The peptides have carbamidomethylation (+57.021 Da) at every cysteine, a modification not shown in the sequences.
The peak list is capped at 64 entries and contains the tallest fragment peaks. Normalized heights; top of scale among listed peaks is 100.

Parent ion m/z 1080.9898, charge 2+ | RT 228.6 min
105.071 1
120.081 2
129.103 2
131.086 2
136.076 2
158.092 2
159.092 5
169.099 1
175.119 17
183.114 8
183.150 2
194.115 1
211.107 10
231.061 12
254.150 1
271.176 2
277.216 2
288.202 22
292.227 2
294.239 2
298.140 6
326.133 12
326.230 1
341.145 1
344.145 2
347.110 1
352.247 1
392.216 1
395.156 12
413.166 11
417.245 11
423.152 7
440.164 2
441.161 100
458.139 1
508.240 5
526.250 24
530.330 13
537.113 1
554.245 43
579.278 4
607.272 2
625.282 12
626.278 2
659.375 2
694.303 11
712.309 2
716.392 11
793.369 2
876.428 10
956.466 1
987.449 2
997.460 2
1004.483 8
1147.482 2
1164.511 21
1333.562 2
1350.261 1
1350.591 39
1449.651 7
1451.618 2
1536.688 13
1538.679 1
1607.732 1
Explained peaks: 158.092 = y1-NH3; 159.092 = Imm-W; 175.119 = y1; 183.114 = a2; 211.107 = b2; 231.061 = int. DD; 271.176 = y2-NH3; 288.202 = y2; 298.140 = a3; 326.133 = b3; 344.145 = int. DDL; 413.166 = a4; 417.245 = y3; 423.152 = b4-H2O; 441.161 = b4; 526.250 = a5; 530.330 = y4; 554.245 = b5; 607.272 = b6-H2O; 625.282 = b6; 659.375 = y5; 694.303 = b7-H2O; 712.309 = b7; 716.392 = y6; 793.369 = b8-H2O; 876.428 = y7; 987.449 = y8-NH3; 997.460 = b9; 1004.483 = y8; 1147.482 = y9-NH3; 1164.511 = y9; 1333.562 = y10-NH3; 1350.591 = y10; 1449.651 = y11; 1536.688 = y12; 1607.732 = y13
Candidates, best first: {"[Gln->pyro-Glu]-QVDDLASVWCQCGELELR": 0.99}
Modified residues: cyclisation to pyroglutamate on the N-terminus | Monoisotopic mass: 2159.9616 Da | Precursor error: +1.6 ppm | Intensity explained: 89% | Cleavages seen: 16 of 17 | Source protein: Pre-mRNA-splicing factor SYF1 (XAB2, Q9HCS7)

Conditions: The sample comes from Homo sapiens. Proteolysis was carried out with trypsin. Fragmented by HCD.